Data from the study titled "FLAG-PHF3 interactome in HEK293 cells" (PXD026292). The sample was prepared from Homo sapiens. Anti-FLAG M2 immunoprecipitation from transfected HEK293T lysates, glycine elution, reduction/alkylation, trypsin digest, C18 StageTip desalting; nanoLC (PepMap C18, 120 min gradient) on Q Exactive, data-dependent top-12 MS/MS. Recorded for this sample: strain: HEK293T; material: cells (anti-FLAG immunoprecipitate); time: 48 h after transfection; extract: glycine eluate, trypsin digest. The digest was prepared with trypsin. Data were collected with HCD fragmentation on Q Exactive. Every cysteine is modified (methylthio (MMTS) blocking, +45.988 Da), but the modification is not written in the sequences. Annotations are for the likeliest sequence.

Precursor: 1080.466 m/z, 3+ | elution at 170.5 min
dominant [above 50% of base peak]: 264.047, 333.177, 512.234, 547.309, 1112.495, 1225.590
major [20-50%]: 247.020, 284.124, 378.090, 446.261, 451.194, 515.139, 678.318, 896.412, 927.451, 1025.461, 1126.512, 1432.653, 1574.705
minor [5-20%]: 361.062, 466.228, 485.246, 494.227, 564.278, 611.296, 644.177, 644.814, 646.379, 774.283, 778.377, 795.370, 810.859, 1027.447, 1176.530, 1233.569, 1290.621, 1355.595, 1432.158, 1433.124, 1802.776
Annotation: 1112.50 [y10], 1225.59 [y11], 264.05 [b2], 512.23 [internal PGEID], 547.31 [y5], 333.18 [y3], 284.12 [internal PGE], 1025.46 [y9], 896.41 [y8], 446.26 [y4], 378.09 [b3], 1574.71 [y14], 451.19 [internal PSHE], 515.14 [b5-NH3], 247.02 [b2-NH3], 678.32 [internal PSHELN], 1126.51 [y20(2+)], 564.28 [internal PSHEL], 361.06 [b3-NH3], 1233.57 [y22(2+)], 795.37 [y7], 644.18 [b6-NH3], 774.28 [b7], 646.38 [y6]
Proposed peptides:
#1 CNNPGEIDVPSHELNCSLLSETCVTIGEK, probability 99%
Monoisotopic mass: 3238.3783 Da
Bonds covered: 14 of 28
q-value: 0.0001
Source protein: PHD finger protein 3 (PHF3, Q92576)
Position in protein: 240-268
Measured neutral mass: 3238.376 Da